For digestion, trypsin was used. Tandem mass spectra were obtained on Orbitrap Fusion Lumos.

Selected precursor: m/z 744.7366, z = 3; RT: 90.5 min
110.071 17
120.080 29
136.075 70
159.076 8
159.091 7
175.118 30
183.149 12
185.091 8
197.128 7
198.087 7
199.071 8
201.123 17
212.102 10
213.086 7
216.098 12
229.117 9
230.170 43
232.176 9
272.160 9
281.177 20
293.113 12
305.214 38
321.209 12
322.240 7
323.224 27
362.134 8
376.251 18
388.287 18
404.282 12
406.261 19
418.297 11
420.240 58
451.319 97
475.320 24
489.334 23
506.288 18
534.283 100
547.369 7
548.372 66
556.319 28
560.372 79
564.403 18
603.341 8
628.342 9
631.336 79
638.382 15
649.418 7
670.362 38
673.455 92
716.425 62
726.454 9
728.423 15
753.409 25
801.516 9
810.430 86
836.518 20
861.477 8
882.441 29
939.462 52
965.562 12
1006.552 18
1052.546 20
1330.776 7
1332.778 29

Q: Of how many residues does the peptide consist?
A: Its length is 18 residues.

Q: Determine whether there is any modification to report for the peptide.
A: Yes - a TMTpro tag on the N-terminus.

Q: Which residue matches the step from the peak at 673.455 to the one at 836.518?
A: The match is tyrosine (Y): gap 163.063, residue mass 163.063.

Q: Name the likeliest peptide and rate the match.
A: (+304.21)-ALAIYESQLGPDNPNVAR
Probability correct: 99%

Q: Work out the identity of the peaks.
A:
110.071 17 none
120.080 29 none
136.075 70 immonium Y
159.076 8 none
159.091 7 none
175.118 30 y1
183.149 12 none
185.091 8 none
197.128 7 none
198.087 7 none
199.071 8 none
201.123 17 none
212.102 10 none
213.086 7 none
216.098 12 none
229.117 9 none
230.170 43 none
232.176 9 none
272.160 9 none
281.177 20 none
293.113 12 none
305.214 38 whole tag
321.209 12 none
322.240 7 none
323.224 27 none
362.134 8 none
376.251 18 b1
388.287 18 none
404.282 12 none
406.261 19 none
418.297 11 none
420.240 58 none
451.319 97 none
475.320 24 none
489.334 23 b2
506.288 18 none
534.283 100 none
547.369 7 none
548.372 66 none
556.319 28 y5
560.372 79 b3
564.403 18 none
603.341 8 none
628.342 9 none
631.336 79 none
638.382 15 none
649.418 7 none
670.362 38 y6
673.455 92 b4
716.425 62 none
726.454 9 none
728.423 15 none
753.409 25 none
801.516 9 none
810.430 86 none
836.518 20 b5
861.477 8 none
882.441 29 y8
939.462 52 y9
965.562 12 b6
1006.552 18 none
1052.546 20 y10
1330.776 7 none
1332.778 29 none

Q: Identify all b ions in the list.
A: b1, b2, b3, b4, b5 and b6.